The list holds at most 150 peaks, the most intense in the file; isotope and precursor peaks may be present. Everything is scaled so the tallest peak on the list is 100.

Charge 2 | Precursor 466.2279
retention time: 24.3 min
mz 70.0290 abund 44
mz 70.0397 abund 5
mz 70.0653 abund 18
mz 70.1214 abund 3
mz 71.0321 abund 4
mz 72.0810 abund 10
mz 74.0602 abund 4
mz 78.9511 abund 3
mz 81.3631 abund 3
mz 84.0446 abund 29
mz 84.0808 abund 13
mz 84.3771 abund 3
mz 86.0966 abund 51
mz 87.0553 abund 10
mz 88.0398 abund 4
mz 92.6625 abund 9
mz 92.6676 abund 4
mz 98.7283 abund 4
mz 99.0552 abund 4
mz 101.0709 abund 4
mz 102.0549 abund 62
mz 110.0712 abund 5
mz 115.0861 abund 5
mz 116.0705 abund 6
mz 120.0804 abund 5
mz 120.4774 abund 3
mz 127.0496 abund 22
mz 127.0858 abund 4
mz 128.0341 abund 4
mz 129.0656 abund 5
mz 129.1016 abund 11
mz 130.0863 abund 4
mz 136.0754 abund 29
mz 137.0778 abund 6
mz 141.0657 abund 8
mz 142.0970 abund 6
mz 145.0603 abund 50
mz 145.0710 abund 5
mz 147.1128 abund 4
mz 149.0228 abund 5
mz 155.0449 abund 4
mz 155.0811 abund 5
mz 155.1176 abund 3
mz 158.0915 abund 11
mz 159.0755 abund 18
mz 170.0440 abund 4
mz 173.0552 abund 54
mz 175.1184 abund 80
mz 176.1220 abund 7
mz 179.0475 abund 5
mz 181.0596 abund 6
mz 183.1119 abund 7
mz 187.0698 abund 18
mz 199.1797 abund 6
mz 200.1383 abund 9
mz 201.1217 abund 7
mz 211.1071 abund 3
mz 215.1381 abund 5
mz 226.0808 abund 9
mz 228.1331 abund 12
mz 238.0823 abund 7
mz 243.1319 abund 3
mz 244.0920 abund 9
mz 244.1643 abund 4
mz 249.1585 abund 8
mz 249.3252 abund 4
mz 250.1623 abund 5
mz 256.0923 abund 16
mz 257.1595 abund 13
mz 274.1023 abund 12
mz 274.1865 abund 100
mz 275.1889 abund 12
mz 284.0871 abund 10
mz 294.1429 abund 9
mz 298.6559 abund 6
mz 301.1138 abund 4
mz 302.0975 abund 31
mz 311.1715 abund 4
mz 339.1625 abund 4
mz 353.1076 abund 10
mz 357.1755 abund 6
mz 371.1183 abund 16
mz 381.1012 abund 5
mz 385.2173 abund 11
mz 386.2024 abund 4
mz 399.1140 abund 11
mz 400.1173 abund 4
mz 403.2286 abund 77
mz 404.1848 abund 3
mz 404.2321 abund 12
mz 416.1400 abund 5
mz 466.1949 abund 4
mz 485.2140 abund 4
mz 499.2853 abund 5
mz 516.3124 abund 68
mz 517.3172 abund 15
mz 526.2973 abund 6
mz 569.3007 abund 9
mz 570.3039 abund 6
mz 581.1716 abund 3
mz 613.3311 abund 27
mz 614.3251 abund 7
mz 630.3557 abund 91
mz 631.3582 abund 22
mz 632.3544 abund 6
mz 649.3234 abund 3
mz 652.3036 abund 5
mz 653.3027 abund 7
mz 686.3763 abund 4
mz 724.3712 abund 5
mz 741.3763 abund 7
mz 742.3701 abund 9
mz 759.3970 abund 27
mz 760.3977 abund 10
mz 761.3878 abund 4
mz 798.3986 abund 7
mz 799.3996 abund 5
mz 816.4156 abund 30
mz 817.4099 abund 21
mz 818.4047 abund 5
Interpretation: N[+0.9840]GENLEVR (secure)
Modified residues: deamidation on N1
Molecular formula: C37H62N12O16
Share of listed intensity explained: 67%
Backbone bonds with an ion: 7 of 7
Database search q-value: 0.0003
Species: Homo sapiens
Observed mass: 930.441 Da
Fragment matches: 274.19 is y2; 630.36 is y5; 175.12 is y1; 403.23 is y3; 516.31 is y4; 102.05 is Imm-E; 173.06 is b2; 86.10 is Imm-L/I; 145.06 is a2; 302.10 is b3; 816.42 is y7; 84.04 is Imm-E-H2O; 759.40 is y6; 613.33 is y5-NH3; 631.36 is y5 13C; 187.07 is GE internal; 159.08 is GE-CO internal; 517.32 is y4 13C; 257.16 is y2-NH3; 274.10 is a3; 275.19 is y2 13C; 228.13 is NL internal; 404.23 is y3 13C; 385.22 is y3-H2O; 158.09 is y1-NH3; 399.11 is b4-NH3; 72.08 is Imm-V; 284.09 is b3-H2O; 760.40 is y6 13C; 87.06 is Imm-N; 742.37 is y6-NH3; 226.08 is EN-H2O internal; 200.14 is NL-CO internal; 244.09 is EN internal; 176.12 is y1 13C; 357.18 is ENL internal; 416.14 is b4; 215.14 is LE-CO internal; 499.29 is y4-NH3; 400.12 is b4-NH3 13C; 88.04 is a1; 386.20 is y3-NH3; 339.16 is ENL-H2O internal; 155.04 is b2-H2O; 301.11 is GEN internal; 243.13 is LE internal

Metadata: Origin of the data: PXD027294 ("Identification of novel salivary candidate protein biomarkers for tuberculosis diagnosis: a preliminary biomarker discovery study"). The sample originates from Homo sapiens. Saliva from people presenting with symptoms suggestive of tuberculosis was profiled by label-free shotgun proteomics to find candidate diagnostic protein biomarkers. Eleven confirmed TB cases were age-matched with eleven patients with other respiratory diseases, and pooled TB and non-TB samples were also run. Salivary proteins methanol/chloroform precipitated, FASP trypsin digestion, C18 desalting; nanoLC C18 (60 min 6-40% acetonitrile gradient) on Q Exactive Orbitrap, top-10 data-dependent acquisition, positive mode. Protease: trypsin. For these measurements the instrument was Q Exactive and fragmentation was done by HCD.